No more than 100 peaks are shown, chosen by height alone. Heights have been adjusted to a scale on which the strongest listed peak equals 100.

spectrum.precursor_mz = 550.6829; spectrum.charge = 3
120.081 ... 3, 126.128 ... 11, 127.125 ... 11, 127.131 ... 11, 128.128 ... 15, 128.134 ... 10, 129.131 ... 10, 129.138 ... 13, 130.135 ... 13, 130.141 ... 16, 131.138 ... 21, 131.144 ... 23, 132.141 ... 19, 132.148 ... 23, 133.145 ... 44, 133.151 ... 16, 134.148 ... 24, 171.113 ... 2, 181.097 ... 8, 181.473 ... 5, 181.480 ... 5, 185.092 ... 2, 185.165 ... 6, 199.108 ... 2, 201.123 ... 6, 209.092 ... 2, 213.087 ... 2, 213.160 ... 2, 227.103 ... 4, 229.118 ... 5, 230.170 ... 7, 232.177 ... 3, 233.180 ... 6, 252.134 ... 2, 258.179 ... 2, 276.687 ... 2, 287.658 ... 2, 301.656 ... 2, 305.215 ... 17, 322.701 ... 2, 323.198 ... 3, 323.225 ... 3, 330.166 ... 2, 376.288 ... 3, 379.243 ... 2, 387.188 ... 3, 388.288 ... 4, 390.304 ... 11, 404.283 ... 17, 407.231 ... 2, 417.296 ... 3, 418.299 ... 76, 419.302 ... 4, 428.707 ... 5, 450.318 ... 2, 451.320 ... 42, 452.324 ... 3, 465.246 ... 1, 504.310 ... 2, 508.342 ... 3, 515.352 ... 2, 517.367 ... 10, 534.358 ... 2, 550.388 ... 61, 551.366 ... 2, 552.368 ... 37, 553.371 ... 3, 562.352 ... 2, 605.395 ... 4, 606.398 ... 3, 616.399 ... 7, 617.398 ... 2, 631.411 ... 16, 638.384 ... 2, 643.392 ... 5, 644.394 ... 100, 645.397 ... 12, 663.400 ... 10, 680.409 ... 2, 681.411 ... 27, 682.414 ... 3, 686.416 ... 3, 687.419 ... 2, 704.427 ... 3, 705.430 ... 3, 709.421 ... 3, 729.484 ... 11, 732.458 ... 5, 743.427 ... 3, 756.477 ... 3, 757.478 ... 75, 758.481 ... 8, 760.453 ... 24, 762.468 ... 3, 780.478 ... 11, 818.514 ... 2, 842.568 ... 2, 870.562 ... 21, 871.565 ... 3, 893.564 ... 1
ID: (+304.21)-LPEILVETK(+304.21) (very high, 99%)
Modifications: a TMTpro tag on the N-terminus and a TMTpro tag on K9
Theoretical neutral mass: 1649.0261 Da
Precursor mass error: +0.5 ppm
Share of listed intensity explained: 75%
Bond coverage: 8 of 8
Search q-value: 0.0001
Protein: Probable D-lactate dehydrogenase, mitochondrial (Ldhd, Q7TNG8)
Residues: 375-383
Taxon: Mus musculus
Order not fixed by the main ion series: none
Peak identities: 451.320 y1 | 552.368 y2 | 276.687 y2^2 | 681.411 y3 | 780.478 y4 | 893.564 y5 | 418.299 b1 | 515.352 b2 | 644.394 b3 | 757.478 b4 | 870.562 b5 | 534.358 y2-H2O | 663.400 y3-H2O | 762.468 y4-H2O | 390.304 a1 | 616.399 a3 | 729.484 a4 | 842.568 a5 | 185.165 internal LV-CO | 199.108 internal PE-CO | 201.123 internal VE-CO | 209.092 internal PE-H2O | 213.160 internal LV | 227.103 internal PE | 229.118 internal VE | 330.166 internal VET | 305.215 whole tag | 126.128 tag reporter | 127.125 tag reporter | 127.131 tag reporter | 128.128 tag reporter | 128.134 tag reporter | 129.131 tag reporter | 129.138 tag reporter | 130.135 tag reporter | 130.141 tag reporter | 131.138 tag reporter | 131.144 tag reporter | 132.141 tag reporter | 132.148 tag reporter | 133.145 tag reporter | 133.151 tag reporter | 134.148 tag reporter | 419.302 b1+i | 452.324 y1+i | 553.371 y2+i | 645.397 b3+i | 682.414 y3+i | 758.481 b4+i | 871.565 b5+i
Probably mixed in: (+304.21)-AAGISLLIPGK(+304.21), charge 3, m/z 550.03; its peaks: 504.310 b3 | 508.342 y2 | 605.395 y3 | 617.398 b4 | 704.427 b5

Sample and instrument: Organisms in this study: Homo sapiens and Mus musculus. Experimental condition: run type: fraction series; material: hippocampus; tmt channels: wild type and Crbn knockout mice (4 each); fraction: 14. The digesting enzyme was trypsin. Fragmentation: HCD; instrument: Orbitrap Eclipse.